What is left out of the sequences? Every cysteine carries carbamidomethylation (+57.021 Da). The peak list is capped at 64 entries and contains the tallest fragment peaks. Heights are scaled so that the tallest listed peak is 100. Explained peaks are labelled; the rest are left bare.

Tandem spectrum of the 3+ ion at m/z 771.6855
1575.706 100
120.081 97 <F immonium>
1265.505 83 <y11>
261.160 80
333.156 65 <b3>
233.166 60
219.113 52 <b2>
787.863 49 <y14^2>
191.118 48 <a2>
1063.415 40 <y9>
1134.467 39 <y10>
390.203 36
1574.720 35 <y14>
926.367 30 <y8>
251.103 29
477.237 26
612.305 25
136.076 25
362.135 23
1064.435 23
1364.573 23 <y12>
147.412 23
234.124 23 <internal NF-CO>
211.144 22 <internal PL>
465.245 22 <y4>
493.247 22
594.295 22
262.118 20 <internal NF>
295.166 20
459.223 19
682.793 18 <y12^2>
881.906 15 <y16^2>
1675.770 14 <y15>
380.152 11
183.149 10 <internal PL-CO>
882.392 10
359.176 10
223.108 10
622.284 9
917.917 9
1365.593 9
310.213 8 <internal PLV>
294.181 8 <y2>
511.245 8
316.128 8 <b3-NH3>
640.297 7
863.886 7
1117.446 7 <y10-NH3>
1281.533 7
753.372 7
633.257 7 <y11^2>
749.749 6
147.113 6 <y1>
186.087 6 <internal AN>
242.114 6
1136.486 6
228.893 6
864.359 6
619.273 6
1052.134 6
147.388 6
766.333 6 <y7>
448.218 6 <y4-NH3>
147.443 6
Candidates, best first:
  FANFASTPLVMAHCEGDGNFK (prob. 99%)
Modifications: only the fixed ones | Elemental formula: C102H149N27O31S2 | Precursor error: -0.3 ppm | Explained intensity: 53% | Bond coverage: 14 of 20 | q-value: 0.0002 | Species: Trichoplusia ni

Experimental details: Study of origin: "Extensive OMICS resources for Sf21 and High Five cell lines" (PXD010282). The study's record names Spodoptera frugiperda and Trichoplusia ni. Recorded for this sample: strain: High Five; material: cells; extract: tryptic peptides, high pH reversed-phase prefractionated; method: MaxQuant Andromeda peak list, HCD FTMS. Digestion: trypsin. Peaks come from MaxQuant's processed lists, in which most multiply charged fragments are given as 1+.